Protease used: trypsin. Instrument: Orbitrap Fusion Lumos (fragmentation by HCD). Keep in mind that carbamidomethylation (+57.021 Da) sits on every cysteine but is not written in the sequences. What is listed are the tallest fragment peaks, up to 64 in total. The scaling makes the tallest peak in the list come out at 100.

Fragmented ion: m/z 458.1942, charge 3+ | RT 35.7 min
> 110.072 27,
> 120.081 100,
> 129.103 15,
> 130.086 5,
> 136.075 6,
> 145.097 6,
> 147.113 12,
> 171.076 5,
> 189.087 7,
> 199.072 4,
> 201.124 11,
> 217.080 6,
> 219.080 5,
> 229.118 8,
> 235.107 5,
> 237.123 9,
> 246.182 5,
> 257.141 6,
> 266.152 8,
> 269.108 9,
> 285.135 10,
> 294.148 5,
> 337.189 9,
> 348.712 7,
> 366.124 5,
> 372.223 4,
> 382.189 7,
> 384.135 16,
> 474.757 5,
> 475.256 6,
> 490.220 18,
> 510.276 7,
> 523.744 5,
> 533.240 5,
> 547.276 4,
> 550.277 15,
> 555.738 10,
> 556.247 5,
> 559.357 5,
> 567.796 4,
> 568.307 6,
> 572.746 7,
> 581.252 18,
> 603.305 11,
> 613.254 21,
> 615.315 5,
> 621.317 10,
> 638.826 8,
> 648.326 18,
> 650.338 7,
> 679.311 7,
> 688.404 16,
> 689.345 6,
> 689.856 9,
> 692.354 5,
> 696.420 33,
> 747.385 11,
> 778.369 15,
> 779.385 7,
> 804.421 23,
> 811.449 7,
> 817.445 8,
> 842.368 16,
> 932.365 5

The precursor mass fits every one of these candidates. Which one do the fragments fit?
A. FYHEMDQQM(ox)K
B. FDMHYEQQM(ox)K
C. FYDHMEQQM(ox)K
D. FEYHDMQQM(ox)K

Which one? B, FDMHYEQQM(ox)K. b and y ion matches: 3 for A, 7 for B, 4 for C and 3 for D.

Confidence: 0.99
Fragment matches:
imm(H)	110.072
imm(F)	120.081
y1-H2O	129.103
y1-NH3	130.086
imm(Y)	136.075
y1	147.113
a2	235.107
y2	294.148
internal DMH	384.135
y7^2+	490.220
y8-CH4SO^2+	523.744
y4-NH3	533.240
y8^2+	555.738
y9-CH4SO^2+	581.252
y9^2+	613.254
y5-CH4SO	615.315
y5	679.311
y6	842.368
Likely co-fragmented peptide: HFPPAAATDTAADAHDPARPGAK [z=5] - b2 285.135, y4 372.223, b3 382.189, b5 550.277, b6 621.317, b7 692.354, y7 696.420, y8 811.449